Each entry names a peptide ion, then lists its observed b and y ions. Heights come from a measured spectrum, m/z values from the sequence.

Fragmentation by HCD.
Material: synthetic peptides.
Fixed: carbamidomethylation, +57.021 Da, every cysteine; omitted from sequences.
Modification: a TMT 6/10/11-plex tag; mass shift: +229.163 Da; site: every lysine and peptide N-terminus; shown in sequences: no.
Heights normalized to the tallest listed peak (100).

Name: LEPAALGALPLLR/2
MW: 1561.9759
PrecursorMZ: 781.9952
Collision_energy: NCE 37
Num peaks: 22
175.119 30 y1
288.203 3 y2
343.254 47 b1
472.297 92 b2
498.340 15 y4
569.350 3 b3
611.424 4 y5
640.387 10 b4
682.461 3 y6
711.424 20 b5
739.482 15 y7
824.508 9 b6
852.567 11 y8
881.529 11 b7
923.604 9 y9
952.567 30 b8
994.641 6 y10
1065.651 25 b9
1091.693 100 y11
1220.736 29 y12
1275.787 3 b11
1388.871 5 b12

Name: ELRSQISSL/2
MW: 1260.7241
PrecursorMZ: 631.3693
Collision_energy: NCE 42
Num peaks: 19
132.102 59 y1
219.134 92 y2
306.166 12 y3
358.219 46 b4^2+
359.213 100 b1
395.725 1 y7^2+
419.250 2 y4
422.248 85 b5^2+
472.297 57 b2
478.790 22 b6^2+
522.306 35 b7^2+
565.822 29 b8^2+
628.398 7 b3
715.430 39 b4
790.442 19 y7
843.489 13 b5
903.526 43 y8
956.573 3 b6
1043.605 6 b7

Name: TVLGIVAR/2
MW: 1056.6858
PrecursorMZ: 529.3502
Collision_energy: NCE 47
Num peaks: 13
175.119 78 y1
246.156 10 y2
331.218 37 b1
345.224 6 y3
430.286 33 b2
458.309 2 y4
515.330 10 y5
543.370 21 b3
600.392 100 b4
628.414 11 y6
713.476 26 b5
727.482 8 y7
812.544 4 b6

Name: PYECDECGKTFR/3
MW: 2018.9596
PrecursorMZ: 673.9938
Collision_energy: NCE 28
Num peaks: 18
175.119 17 y1
322.187 1 y2
419.261 3 y5^2+
423.235 2 y3
490.286 3 b2
499.276 21 y6^2+
563.797 100 y7^2+
619.329 12 b3
621.311 4 y8^2+
701.326 12 y9^2+
765.848 4 y10^2+
779.360 2 b4
799.373 7 b9^2+
847.379 3 y11^2+
849.897 6 b10^2+
894.386 33 b5
923.431 16 b11^2+
1023.429 7 b6

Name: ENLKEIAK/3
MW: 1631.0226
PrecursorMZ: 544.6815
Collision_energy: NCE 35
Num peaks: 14
359.213 44 b1
376.276 56 y1
447.313 67 y2
472.302 39 b4^2+
473.256 28 b2
523.852 33 y5^2+
536.824 100 b5^2+
560.397 50 y3
580.394 28 y6^2+
586.340 22 b3
593.366 50 b6^2+
628.884 39 b7^2+
637.416 56 y7^2+
689.440 33 y4

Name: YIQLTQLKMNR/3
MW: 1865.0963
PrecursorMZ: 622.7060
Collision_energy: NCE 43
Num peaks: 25
175.119 52 y1
289.162 11 y2
389.234 2 y4^2+
393.234 100 b1
420.202 13 y3
445.776 4 y5^2+
506.318 70 b2
509.805 3 y6^2+
560.329 5 y7^2+
616.871 4 y8^2+
634.376 66 b3
680.900 8 y9^2+
723.958 5 b8^2+
737.442 8 y10^2+
747.460 18 b4
777.460 6 y4
846.500 7 b10^2+
848.508 11 b5
890.544 6 y5
976.567 7 b6
1018.603 5 y6
1089.651 4 b7
1119.651 11 y7
1232.735 8 y8
1360.793 4 y9

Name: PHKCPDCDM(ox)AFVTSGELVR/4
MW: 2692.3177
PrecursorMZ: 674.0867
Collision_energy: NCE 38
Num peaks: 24
175.119 20 y1
274.187 4 y2
327.862 2 b4^3+
387.271 9 y3
398.555 10 b6^3+
411.274 12 b3^2+
451.898 4 b7^3+
464.282 5 b2
490.241 100 b8^3+
516.314 5 y4
539.253 53 b9^3+
562.932 14 b10^3+
573.336 24 y5
597.329 33 b6^2+
660.367 43 y6
677.344 5 b7^2+
734.857 72 b8^2+
761.415 92 y7
808.375 26 b9^2+
843.894 36 b10^2+
860.484 47 y8
917.428 7 b11^2+
1007.552 11 y9
1078.589 3 y10